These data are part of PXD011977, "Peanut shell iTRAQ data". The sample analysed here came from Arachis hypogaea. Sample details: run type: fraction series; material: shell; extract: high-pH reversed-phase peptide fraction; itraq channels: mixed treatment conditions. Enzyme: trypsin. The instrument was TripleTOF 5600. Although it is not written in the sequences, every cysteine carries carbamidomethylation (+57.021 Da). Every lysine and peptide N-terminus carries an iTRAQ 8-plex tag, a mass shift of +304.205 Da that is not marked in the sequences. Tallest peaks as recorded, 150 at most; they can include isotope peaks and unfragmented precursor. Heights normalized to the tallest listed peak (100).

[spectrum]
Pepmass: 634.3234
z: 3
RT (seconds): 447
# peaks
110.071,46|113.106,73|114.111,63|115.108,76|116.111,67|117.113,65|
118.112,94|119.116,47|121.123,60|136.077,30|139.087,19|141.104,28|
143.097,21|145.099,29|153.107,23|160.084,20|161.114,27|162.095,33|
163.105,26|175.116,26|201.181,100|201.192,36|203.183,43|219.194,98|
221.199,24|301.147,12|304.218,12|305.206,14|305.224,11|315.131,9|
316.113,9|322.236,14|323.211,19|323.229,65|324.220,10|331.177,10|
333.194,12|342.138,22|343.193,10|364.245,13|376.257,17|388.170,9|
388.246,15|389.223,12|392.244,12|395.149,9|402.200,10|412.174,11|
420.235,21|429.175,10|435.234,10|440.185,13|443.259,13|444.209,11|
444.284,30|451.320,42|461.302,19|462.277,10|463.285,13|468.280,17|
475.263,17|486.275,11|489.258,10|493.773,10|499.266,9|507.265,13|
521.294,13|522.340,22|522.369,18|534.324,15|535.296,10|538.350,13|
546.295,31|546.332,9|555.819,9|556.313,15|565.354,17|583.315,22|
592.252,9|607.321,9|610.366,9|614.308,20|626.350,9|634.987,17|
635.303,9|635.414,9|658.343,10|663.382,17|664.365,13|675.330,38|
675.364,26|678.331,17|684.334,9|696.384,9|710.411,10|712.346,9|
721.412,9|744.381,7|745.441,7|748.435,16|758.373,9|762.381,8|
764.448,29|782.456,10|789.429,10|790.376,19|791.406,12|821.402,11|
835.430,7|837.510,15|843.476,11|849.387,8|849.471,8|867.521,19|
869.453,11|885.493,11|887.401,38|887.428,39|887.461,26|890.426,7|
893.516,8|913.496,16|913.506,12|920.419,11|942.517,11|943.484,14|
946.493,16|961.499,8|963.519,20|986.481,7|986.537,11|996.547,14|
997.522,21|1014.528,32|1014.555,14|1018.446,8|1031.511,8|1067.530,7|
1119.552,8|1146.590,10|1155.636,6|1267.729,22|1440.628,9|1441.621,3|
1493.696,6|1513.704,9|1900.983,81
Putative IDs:
1. RYGTMTPDEASAAAR (confidence 99%)
Modifications: only the fixed ones | Elemental formula: C72[13C]7H129N24[15N]O27S | Share of listed intensity explained: 32% | Precursor neutral mass: 1899.948 Da
Fragment annotation: 175.116 y_1, 475.263 y_5, 546.295 y_6, 675.330 y_7, 790.376 y_8, 887.428 y_9, 444.209 y_9++, 1440.628 y_14, 782.456 b_4, 913.496 b_5, 1014.528 b_6, 678.331 b_9++, 1513.704 b_11, 663.382 b_3-H2O, 664.365 b_3-NH3, 764.448 b_4-H2O, 997.522 b_6-NH3, 499.266 b_6-NH3++, 885.493 a_5, 986.537 a_6, 136.077 immonium Y, 113.106 tag reporter, 114.111 tag reporter, 115.108 tag reporter, 116.111 tag reporter, 117.113 tag reporter, 118.112 tag reporter, 119.116 tag reporter, 121.123 tag reporter, 1441.621 y_14 M+1